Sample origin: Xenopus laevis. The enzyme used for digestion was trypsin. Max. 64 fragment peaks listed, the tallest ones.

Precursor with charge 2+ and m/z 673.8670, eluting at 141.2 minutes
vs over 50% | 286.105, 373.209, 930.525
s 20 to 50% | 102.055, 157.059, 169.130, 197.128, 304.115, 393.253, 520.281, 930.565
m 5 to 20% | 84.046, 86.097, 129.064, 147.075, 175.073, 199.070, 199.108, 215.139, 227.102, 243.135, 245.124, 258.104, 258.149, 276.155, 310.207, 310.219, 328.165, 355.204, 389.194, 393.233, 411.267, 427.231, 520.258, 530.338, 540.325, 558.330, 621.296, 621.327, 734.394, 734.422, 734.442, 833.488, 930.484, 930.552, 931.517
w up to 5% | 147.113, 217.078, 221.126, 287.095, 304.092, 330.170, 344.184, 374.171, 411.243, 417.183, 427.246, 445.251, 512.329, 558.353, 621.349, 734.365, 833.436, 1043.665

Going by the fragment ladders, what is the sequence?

A precursor at m/z 673.8670 with charge 2+ means a neutral mass of 1345.719 Da.

The y ladder begins at 19.018 (water plus a proton) and is read from the C-terminus:
y1 147.113: +128.095 = K
y2 276.155: +129.042 = E
y3 373.209: +97.054 = P
y4 520.281: +147.072 = F
y5 621.327: +101.046 = T
y6 734.422: +113.095 = L/I
y7 833.488: +99.066 = V
y8 930.525: +97.037 = P
The whole peptide (MH+) lies 416.20 above the last y ion, matching a stretch that the mass alone does not identify

Reading the b ions from the N-terminus, with a proton (1.007) as the start:
b2 175.073: +174.066 = tentatively S + S
b3 304.115: +129.042 = E

Joining the ladders at b 304.115 and y 930.525: 113.09 = L/I

Result: [gap 174.066]ELPVLTFPEK, incomplete where a mass is shown. Each L may be isoleucine.

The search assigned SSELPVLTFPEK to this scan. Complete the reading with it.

Gap 174.066 -> SS (174.064)
Its calculated mass is 1345.713 Da, and the precursor gives 1345.719.

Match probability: 99%
Annotation: 84.046 (imm(E-H2O)); 86.097 (imm(L/I)); 102.055 (imm(E)); 147.075 (a2); 147.113 (y1); 157.059 (b2-H2O); 169.130 (internal-PV-CO); 175.073 (b2); 197.128 (internal-PV); 199.070 (internal-SE-H2O); 199.108 (internal-PE-CO); 215.139 (internal-LT); 217.078 (internal-SE); 227.102 (internal-PE); 243.135 (internal-EL); 245.124 (internal-FP); 258.149 (y2-H2O); 276.155 (y2); 286.105 (b3-H2O); 304.115 (b3); 330.170 (internal-SEL); 355.204 (y3-H2O); 373.209 (y3); 374.171 (internal-FPE); 411.267 (internal-PVLT); 520.281 (y4); 558.330 (internal-PVLTF); 621.327 (y5); 621.349 (y11-H2O++); 734.422 (y6); 833.488 (y7); 930.525 (y8); 931.517 (y8 isotope)